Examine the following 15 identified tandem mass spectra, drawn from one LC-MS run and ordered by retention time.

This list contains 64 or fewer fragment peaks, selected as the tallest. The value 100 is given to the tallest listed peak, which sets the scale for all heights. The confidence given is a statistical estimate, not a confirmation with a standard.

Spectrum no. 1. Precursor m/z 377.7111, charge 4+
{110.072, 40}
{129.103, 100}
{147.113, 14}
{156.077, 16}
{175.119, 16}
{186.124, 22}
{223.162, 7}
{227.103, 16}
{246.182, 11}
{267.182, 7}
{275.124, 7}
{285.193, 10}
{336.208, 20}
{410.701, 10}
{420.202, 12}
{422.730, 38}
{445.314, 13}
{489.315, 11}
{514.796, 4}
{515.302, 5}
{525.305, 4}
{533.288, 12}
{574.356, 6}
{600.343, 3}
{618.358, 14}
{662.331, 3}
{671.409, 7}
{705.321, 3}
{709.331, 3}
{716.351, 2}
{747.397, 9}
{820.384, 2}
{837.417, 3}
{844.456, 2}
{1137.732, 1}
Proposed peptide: KTQHQVDPEAKVK, probability 90%
Peaks accounted for: 147.113 (y(1) +K), 246.182 (y(2) +V), 445.314 (y(4) +AK), 223.162 (y(4)^2+), 574.356 (y(5) +E), 671.409 (y(6) +P), 336.208 (y(6)^2+), 837.417 (b(7)), 129.103 (y(1)-18), 410.701 (b(7)-17^2+), 525.305 (internal-PEAKV), 110.072 (imm H)

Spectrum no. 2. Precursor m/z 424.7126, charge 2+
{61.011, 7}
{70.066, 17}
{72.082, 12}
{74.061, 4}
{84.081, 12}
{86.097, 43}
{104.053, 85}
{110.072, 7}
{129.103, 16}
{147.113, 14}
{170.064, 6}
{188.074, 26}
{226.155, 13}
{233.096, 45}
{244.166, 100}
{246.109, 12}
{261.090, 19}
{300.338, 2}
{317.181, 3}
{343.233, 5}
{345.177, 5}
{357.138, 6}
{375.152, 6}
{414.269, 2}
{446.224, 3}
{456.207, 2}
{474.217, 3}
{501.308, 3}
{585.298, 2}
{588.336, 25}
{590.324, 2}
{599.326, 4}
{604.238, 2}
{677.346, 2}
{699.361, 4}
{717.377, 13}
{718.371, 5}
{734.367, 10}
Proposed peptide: MESSAVPK, probability 99%
Peaks accounted for: 147.113 (y(1) +K), 244.166 (y(2) +P), 343.233 (y(3) +V), 414.269 (y(4) +A), 501.308 (y(5) +S), 588.336 (y(6) +S), 717.377 (y(7) +E), 261.090 (b(2) +ME), 129.103 (y(1)-18), 226.155 (y(2)-18), 699.361 (y(7)-18), 233.096 (a(2)), 246.109 (internal-SSA), 345.177 (internal-SSAV), 375.152 (internal-ESSA), 70.066 (imm P), 72.082 (imm V), 84.081 (imm K-17), 104.053 (imm M)

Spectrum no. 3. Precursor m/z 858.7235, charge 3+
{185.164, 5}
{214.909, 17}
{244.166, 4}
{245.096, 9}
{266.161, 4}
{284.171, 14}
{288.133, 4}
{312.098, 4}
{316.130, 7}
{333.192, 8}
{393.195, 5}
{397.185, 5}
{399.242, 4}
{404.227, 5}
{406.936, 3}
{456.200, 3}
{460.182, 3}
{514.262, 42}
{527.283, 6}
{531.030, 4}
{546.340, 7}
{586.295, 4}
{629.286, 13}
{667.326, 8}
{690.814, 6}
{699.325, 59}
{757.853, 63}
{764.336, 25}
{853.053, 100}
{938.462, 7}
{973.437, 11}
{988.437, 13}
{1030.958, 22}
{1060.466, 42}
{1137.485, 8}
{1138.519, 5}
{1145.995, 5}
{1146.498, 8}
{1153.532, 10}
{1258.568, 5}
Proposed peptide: RLEDDRAWQGTADGGMMERDHK, probability 90%
Peaks accounted for: 284.171 (y(2) +HK), 1060.466 (y(9)), 973.437 (y(17)^2+), 1030.958 (y(18)^2+ +D), 399.242 (b(3) +RLE), 514.262 (b(4) +D), 629.286 (b(5) +D), 393.195 (b(6)^2+ +R), 757.853 (b(13)^2+), 1145.995 (b(20)^2+), 266.161 (y(2)-18), 667.326 (y(5)-17), 1153.532 (b(9)-17), 1137.485 (b(20)-17^2+), 853.053 (prec-17^3+), 1146.498 (b(20)^2+ iso1)

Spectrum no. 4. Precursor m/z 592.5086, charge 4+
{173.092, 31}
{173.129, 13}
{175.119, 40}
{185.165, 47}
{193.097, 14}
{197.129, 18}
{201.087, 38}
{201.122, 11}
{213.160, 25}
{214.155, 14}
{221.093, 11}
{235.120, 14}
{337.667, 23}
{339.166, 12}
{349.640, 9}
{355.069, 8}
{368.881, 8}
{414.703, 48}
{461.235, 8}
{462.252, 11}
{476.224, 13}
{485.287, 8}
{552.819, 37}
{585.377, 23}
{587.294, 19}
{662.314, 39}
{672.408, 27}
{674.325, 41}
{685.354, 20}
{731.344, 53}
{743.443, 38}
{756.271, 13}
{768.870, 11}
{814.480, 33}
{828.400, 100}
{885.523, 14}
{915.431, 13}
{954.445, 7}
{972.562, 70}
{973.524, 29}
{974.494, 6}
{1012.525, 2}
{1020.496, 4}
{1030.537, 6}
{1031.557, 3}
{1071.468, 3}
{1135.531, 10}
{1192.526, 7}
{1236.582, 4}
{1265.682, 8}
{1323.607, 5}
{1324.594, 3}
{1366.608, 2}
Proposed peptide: AEAENNSGVESSGYGSPGPTWDR, probability 90%
Peaks accounted for: 175.119 (y(1) +R), 476.224 (y(3) +WD), 674.325 (y(5) +PT), 337.667 (y(5)^2+), 731.344 (y(6) +G), 828.400 (y(7) +P), 414.703 (y(7)^2+), 915.431 (y(8) +S), 1192.526 (y(11) +GYG), 1366.608 (y(13) +SS), 201.087 (b(2) +AE), 954.445 (y(9)-18), 756.271 (b(8)-17), 173.092 (a(2)), 193.097 (internal-GY-28), 221.093 (internal-GY), 339.166 (internal-SPGP)

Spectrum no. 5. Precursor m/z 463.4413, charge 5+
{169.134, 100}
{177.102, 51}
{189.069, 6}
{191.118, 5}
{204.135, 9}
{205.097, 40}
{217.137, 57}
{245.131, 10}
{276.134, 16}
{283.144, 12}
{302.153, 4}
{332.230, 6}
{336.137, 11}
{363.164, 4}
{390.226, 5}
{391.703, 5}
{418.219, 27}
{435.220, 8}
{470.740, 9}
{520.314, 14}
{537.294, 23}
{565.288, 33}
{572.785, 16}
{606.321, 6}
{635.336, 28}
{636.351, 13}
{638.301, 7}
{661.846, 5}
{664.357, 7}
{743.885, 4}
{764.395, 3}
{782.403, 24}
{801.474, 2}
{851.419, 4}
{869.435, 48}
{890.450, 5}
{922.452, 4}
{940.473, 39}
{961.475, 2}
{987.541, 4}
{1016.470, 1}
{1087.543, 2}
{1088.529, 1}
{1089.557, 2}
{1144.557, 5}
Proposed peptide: RGFGFVYFQSHDAADKAAVVK, probability 90%
Peaks accounted for: 801.474 (y(8)), 987.541 (y(10) +DA), 606.321 (y(12)^2+ +SH), 743.885 (y(14)^2+ +FQ), 418.219 (b(4)), 565.288 (b(5) +F), 283.144 (b(5)^2+), 664.357 (b(6) +V), 661.846 (y(13)-17^2+), 390.226 (a(4)), 537.294 (a(5))
Likely also present: LMGFASFDSTKGK, charge 3, m/z 463.57; its peaks: 204.135 (y(2)), 245.131 (b(2)), 302.153 (b(3)), 332.230 (y(3)), 635.336 (y(6)), 782.403 (y(7)), 869.435 (y(8)), 940.473 (y(9)), 1087.543 (y(10)), 1144.557 (y(11))

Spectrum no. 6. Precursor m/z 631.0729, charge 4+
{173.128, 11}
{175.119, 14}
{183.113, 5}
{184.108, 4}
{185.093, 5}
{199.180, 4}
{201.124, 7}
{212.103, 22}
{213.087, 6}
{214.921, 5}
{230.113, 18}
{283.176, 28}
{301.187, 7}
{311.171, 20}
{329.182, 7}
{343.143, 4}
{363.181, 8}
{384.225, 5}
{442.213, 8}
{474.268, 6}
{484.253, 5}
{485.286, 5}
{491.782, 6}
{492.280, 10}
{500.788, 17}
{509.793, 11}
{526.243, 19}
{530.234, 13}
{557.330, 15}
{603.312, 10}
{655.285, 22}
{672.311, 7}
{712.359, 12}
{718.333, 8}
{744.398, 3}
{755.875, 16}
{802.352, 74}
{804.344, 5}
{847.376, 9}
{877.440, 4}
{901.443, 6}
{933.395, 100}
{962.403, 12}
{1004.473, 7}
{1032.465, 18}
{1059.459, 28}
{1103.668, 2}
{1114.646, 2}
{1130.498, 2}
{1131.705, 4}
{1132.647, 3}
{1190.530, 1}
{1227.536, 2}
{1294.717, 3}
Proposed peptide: QHRAPTLLTLYPAPDEDEAVER, probability 90%
Peaks accounted for: 175.119 (y(1) +R), 474.268 (y(4) +AVE), 603.312 (y(5) +E), 718.333 (y(6) +D), 847.376 (y(7) +E), 962.403 (y(8) +D), 1059.459 (y(9) +P), 530.234 (y(9)^2+), 1130.498 (y(10) +A), 1227.536 (y(11) +P), 509.793 (b(9)^2+), 1294.717 (b(11) +LY), 500.788 (b(9)-18^2+), 1114.646 (b(10)-17), 557.330 (b(10)-18^2+)
Likely also present: AGTVMFEYGMR, charge 2, m/z 631.29; its peaks: 230.113 (b(3)), 329.182 (b(4)), 363.181 (y(3)), 526.243 (y(4)), 655.285 (y(5)), 802.352 (y(6)), 933.395 (y(7)), 1032.465 (y(8)), 1190.530 (y(10))

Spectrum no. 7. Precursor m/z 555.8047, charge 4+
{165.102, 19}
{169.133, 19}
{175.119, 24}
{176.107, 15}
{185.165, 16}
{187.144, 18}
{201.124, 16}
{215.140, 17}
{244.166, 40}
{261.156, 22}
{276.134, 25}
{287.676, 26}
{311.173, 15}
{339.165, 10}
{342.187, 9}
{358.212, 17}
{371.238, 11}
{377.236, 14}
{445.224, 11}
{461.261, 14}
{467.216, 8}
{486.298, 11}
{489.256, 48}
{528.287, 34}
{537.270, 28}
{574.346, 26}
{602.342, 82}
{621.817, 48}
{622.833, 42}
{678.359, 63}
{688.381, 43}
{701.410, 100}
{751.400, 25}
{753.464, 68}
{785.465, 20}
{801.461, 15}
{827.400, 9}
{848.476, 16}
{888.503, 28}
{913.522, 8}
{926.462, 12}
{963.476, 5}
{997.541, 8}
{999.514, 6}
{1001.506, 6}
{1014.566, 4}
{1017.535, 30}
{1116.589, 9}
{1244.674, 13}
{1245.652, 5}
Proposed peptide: ARNFLVFQGAVESIAMKNPK, probability 99%
Peaks accounted for: 244.166 (y(2) +PK), 358.212 (y(3) +N), 486.298 (y(4) +K), 688.381 (y(6) +AM), 801.461 (y(7) +I), 888.503 (y(8) +S), 1017.535 (y(9) +E), 1116.589 (y(10) +V), 1244.674 (y(12) +GA), 622.833 (y(12)^2+), 342.187 (b(3) +ARN), 489.256 (b(4) +F), 602.342 (b(5) +L), 701.410 (b(6) +V), 848.476 (b(7) +F), 999.514 (y(9)-18), 678.359 (y(13)-17^2+), 751.400 (y(14)-18^2+), 461.261 (a(4)), 574.346 (a(5)), 201.124 (internal-SI), 276.134 (internal-FQ), 445.224 (internal-AMKN)
Likely also present: FTARPLVQTIFEGGK, charge 3, m/z 555.31; its peaks: 261.156 (y(3)), 785.465 (b(7)), 913.522 (b(8)), 1014.566 (b(9))

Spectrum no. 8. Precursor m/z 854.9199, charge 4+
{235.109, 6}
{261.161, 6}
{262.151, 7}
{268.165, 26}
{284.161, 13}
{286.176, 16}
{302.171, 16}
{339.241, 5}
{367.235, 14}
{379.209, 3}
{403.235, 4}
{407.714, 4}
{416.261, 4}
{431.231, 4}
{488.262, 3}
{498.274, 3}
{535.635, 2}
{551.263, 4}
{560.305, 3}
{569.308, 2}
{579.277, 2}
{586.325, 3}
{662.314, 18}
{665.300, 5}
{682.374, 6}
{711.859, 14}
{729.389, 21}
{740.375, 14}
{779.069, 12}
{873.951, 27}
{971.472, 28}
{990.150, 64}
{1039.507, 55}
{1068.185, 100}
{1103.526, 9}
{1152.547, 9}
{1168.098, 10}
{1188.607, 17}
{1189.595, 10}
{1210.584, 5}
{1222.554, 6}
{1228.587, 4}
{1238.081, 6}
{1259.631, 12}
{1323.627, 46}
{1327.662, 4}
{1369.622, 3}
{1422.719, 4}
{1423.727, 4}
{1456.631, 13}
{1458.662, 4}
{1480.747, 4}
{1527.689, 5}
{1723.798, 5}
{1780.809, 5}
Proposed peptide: TLSFGSDLNYATREDAPVGPHLQSMPSEQIR, probability 90%
Peaks accounted for: 416.261 (y(3) +QIR), 729.389 (y(6) +PSE), 1188.607 (y(10)), 1422.719 (y(12) +PH), 711.859 (y(12)^2+), 740.375 (y(13)^2+ +G), 873.951 (y(16)^2+ +APV), 990.150 (y(27)^3+), 1068.185 (y(29)^3+ +SF), 302.171 (b(3) +TLS), 284.161 (b(3)-18), 431.231 (b(4)-18), 1723.798 (b(16)-18), 235.109 (internal-SF), 268.165 (internal-APV), 379.209 (internal-HLQ), 488.262 (internal-PVGPH), 1423.727 (y(12) iso1)

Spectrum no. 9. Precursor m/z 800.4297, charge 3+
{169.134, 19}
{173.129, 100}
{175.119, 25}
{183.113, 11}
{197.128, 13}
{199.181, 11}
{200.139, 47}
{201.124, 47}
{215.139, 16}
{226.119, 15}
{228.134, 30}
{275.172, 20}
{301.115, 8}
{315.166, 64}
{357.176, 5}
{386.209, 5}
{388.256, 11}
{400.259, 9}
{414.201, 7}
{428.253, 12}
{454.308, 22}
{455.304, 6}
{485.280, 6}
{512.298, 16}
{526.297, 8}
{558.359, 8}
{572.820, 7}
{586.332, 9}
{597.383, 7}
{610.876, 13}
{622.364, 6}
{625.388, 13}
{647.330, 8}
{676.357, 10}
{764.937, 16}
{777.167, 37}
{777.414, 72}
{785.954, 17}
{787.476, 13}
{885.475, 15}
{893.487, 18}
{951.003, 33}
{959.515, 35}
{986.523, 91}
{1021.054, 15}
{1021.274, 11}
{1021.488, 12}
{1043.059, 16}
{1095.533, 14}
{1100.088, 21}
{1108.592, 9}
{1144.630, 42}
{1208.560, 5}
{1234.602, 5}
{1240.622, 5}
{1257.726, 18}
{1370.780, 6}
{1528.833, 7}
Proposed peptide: SLNIADQEGTLLGKGDTQGLLGAK, probability 99%
Peaks accounted for: 275.172 (y(3) +GAK), 388.256 (y(4) +L), 558.359 (y(6) +GL), 787.476 (y(8) +TQ), 959.515 (y(10) +GD), 1144.630 (y(12) +GK), 572.820 (y(12)^2+), 1257.726 (y(13) +L), 764.937 (y(16)^2+ +GTL), 893.487 (y(18)^2+ +QE), 951.003 (y(19)^2+ +D), 986.523 (y(20)^2+ +A), 1043.059 (y(21)^2+ +I), 1100.088 (y(22)^2+ +N), 201.124 (b(2) +SL), 315.166 (b(3) +N), 428.253 (b(4) +I), 200.139 (y(2)-18), 885.475 (y(9)-17), 183.113 (b(2)-18), 173.129 (a(2)), 197.128 (internal-TL-18), 215.139 (internal-TL), 228.134 (internal-LN), 414.201 (internal-NIAD)

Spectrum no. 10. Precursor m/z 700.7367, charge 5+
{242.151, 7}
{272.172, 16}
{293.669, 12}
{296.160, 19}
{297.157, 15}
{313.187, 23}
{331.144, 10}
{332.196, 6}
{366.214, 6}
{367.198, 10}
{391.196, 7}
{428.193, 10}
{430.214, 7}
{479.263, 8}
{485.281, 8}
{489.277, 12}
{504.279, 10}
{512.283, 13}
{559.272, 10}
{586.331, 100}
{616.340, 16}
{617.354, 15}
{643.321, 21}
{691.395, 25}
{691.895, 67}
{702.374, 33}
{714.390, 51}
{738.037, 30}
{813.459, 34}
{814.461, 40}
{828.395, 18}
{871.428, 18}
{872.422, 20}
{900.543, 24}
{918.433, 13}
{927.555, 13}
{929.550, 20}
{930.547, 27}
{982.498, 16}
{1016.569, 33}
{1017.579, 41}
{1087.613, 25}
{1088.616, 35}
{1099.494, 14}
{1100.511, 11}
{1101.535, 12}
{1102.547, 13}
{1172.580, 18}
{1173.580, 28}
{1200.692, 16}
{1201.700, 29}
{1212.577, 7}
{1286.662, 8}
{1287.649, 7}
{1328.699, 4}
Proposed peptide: SKPGAAMVEM[Oxidation]ADGYAVDRAITHLNNNFMFGQK, probability 90%
Peaks accounted for: 332.196 (y(3) +GQK), 479.263 (y(4) +F), 1099.494 (y(9)), 1212.577 (y(10) +L), 313.187 (b(3) +SKP), 512.283 (b(6) +GAA), 643.321 (b(7) +M), 871.428 (b(9) +VE), 296.160 (b(3)-17)
Likely also present: QALASSILDQVVR, charge 2, m/z 700.40; its peaks: 616.340 (y(5)), 1016.569 (y(9)), 1087.613 (y(10)), 1200.692 (y(11))

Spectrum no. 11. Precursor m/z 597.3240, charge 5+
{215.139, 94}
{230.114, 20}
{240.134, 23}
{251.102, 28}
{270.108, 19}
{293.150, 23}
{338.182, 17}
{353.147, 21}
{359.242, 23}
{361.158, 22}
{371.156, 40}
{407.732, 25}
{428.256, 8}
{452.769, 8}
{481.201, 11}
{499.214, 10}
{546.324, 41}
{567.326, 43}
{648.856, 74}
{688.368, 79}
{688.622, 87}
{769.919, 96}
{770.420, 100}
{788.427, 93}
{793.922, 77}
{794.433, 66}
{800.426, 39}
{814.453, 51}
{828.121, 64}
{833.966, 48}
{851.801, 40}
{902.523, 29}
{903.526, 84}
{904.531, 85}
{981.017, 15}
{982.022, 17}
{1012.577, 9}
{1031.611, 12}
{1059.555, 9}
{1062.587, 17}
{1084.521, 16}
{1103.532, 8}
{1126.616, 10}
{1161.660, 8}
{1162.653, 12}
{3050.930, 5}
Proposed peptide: TIESATQQTDKLKELYGQVLYRLER, probability 90%
Peaks accounted for: 567.326 (y(9)^2+), 648.856 (y(10)^2+ +Y), 769.919 (y(12)^2+ +EL), 833.966 (y(13)^2+ +K), 1062.587 (y(17)^2+), 1126.616 (y(18)^2+ +Q), 215.139 (b(2) +TI), 770.420 (y(12)^2+ iso1)

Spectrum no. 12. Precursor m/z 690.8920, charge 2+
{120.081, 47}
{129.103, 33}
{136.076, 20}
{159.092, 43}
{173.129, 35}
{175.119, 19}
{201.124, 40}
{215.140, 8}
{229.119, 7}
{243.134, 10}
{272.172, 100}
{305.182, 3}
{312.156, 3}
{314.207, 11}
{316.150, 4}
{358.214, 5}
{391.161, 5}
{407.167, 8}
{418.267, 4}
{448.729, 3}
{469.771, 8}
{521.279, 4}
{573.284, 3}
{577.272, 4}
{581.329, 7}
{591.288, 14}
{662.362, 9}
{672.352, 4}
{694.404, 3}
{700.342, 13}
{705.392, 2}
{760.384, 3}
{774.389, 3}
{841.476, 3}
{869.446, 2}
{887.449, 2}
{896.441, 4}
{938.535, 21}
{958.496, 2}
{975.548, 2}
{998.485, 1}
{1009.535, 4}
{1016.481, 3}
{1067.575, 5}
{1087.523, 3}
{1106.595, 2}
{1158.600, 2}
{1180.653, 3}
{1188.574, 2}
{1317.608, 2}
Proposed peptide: SLLEPFIYLASK, probability 99%
Peaks accounted for: 305.182 (y(3) +ASK), 418.267 (y(4) +L), 581.329 (y(5) +Y), 841.476 (y(7) +FI), 938.535 (y(8) +P), 469.771 (y(8)^2+), 1067.575 (y(9) +E), 1180.653 (y(10) +L), 201.124 (b(2) +SL), 314.207 (b(3) +L), 129.103 (y(1)-18), 173.129 (a(2)), 358.214 (internal-PFI), 521.279 (internal-PFIY), 705.392 (internal-PFIYLA), 120.081 (imm F), 136.076 (imm Y)

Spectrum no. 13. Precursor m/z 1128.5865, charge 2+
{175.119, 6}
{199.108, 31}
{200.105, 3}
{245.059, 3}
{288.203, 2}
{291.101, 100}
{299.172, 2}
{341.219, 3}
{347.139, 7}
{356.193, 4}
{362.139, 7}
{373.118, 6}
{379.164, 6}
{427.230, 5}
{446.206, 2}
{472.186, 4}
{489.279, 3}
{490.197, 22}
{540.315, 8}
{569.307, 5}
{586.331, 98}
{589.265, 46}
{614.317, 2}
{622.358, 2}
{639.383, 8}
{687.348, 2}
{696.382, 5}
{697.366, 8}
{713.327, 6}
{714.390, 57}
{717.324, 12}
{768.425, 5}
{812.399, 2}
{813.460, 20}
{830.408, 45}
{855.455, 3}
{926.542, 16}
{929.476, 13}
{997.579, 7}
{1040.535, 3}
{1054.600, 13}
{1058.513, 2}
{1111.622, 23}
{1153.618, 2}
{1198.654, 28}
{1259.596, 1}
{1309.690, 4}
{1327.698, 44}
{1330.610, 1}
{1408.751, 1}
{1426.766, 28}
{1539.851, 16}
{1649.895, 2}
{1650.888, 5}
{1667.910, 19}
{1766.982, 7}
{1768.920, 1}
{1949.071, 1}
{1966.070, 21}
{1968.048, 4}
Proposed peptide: SPWIETDIGYPALINKEGPR, probability 90%
Peaks accounted for: 175.119 (y(1) +R), 586.331 (y(5)), 813.460 (y(7) +IN), 926.542 (y(8) +L), 997.579 (y(9) +A), 1259.596 (b(11)), 569.307 (y(5)-17), 341.219 (internal-LIN)

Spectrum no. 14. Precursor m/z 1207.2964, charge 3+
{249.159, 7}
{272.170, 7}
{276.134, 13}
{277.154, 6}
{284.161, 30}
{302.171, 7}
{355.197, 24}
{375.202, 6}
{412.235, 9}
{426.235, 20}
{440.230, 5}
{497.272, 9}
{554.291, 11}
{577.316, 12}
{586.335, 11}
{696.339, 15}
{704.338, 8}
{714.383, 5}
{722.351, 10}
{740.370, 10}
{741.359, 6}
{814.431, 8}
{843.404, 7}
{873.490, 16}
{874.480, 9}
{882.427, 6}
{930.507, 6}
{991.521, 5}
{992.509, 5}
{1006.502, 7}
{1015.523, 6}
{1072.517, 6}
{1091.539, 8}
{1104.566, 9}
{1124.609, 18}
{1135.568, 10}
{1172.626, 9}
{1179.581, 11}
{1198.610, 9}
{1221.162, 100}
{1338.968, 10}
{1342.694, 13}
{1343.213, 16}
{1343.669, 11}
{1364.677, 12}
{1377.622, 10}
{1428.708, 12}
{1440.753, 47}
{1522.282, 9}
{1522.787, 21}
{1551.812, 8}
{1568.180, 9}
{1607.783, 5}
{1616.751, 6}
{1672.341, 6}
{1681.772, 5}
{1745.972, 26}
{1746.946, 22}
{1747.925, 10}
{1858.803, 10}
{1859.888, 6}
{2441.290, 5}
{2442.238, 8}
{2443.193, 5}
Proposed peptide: TTVFQYPVGWPPMQELPPSLRAPPPGGWSVLSK, probability 90%
Peaks accounted for: 930.507 (y(9)), 1124.609 (y(11) +PP), 1745.972 (y(17)), 873.490 (y(17)^2+), 1172.626 (y(22)^2+), 2441.290 (y(23) +P), 1221.162 (y(23)^2+), 1342.694 (y(25)^2+ +GW), 1440.753 (y(27)^2+ +PV), 1522.282 (y(28)^2+ +Y), 302.171 (b(3) +TTV), 740.370 (b(6) +FQY), 1179.581 (b(10)), 554.291 (y(11)-17^2+), 284.161 (b(3)-18), 722.351 (b(6)-18), 276.134 (internal-FQ), 375.202 (internal-VFQ), 440.230 (internal-PVGW), 696.339 (internal-PPMQEL), 1522.787 (y(28)^2+ iso1)

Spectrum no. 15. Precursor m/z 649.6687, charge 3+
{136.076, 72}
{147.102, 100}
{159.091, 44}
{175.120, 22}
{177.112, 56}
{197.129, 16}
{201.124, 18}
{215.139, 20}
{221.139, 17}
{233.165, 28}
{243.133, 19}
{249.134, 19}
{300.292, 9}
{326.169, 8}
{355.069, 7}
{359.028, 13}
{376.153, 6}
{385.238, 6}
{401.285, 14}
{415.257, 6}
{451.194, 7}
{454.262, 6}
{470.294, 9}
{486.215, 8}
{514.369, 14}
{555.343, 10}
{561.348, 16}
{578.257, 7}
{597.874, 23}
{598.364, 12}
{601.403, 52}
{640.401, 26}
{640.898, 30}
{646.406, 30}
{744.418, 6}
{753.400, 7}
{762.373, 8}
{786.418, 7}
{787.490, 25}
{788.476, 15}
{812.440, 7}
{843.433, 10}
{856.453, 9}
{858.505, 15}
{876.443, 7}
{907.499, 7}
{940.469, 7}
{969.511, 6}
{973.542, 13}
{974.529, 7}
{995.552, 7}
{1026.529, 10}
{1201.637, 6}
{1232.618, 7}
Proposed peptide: LEENPYDLDAWSILIR, probability 99%
Peaks accounted for: 175.120 (y(1) +R), 401.285 (y(3) +LI), 514.369 (y(4) +I), 601.403 (y(5) +S), 787.490 (y(6) +W), 858.505 (y(7) +A), 973.542 (y(8) +D), 1201.637 (y(10) +DL), 243.133 (b(2) +LE), 486.215 (b(4) +EN), 385.238 (y(6)-18^2+), 215.139 (a(2)), 136.076 (imm Y), 159.091 (imm W)

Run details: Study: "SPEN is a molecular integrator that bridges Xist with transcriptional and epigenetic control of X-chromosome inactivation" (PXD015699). Sample species: Mus musculus. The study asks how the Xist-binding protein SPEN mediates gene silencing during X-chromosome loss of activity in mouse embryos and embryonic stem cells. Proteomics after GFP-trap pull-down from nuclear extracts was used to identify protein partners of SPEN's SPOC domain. Experimental condition: material: nuclear extract; extract: GFP-trap immunoprecipitate. Proteins were cut into peptides with trypsin. Which instrument and fragmentation? Q Exactive HF-X and HCD.